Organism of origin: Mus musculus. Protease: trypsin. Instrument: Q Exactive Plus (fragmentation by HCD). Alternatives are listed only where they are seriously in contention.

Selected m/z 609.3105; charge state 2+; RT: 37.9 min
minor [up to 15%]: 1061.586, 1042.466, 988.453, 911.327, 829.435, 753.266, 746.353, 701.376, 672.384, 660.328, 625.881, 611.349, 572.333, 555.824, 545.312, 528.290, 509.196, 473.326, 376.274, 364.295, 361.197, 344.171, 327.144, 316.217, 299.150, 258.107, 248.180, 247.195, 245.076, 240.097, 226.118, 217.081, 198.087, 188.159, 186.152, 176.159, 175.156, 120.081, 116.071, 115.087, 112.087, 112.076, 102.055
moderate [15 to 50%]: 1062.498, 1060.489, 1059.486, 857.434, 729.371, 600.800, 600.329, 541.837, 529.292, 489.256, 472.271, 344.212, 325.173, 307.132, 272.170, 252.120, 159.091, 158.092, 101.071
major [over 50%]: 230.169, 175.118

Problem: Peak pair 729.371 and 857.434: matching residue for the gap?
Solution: The match is glutamine (Q): gap 128.063, residue mass 128.059.

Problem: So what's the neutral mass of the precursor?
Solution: The neutral mass is 1216.606 Da, from (m/z − 1.00728) × 2.

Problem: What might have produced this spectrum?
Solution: {"[TMT6plex]-NQGAEQWR": 0.99}

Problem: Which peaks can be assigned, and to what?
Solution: 175.118 -> y1; 361.197 -> y2; 489.256 -> y3; 746.353 -> y6; 344.212 -> b1; 472.271 -> b2; 529.292 -> b3; 600.329 -> b4; 729.371 -> b5; 857.434 -> b6; 158.092 -> y1-NH3; 344.171 -> y2-NH3; 316.217 -> a1; 572.333 -> a4; 701.376 -> a5; 829.435 -> a6; 600.800 -> precursor-NH3(2+); 240.097 -> GAE-H2O internal; 258.107 -> GAE internal; 101.071 -> imm(Q); 102.055 -> imm(E); 112.087 -> imm(R-NH3); 159.091 -> imm(W); 230.169 -> tag ion

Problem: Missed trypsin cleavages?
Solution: Zero missed sites.

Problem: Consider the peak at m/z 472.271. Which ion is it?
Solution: The peak at m/z 472.271 is the ion b2, which here means the first 2 residues (NQ), charge 1+.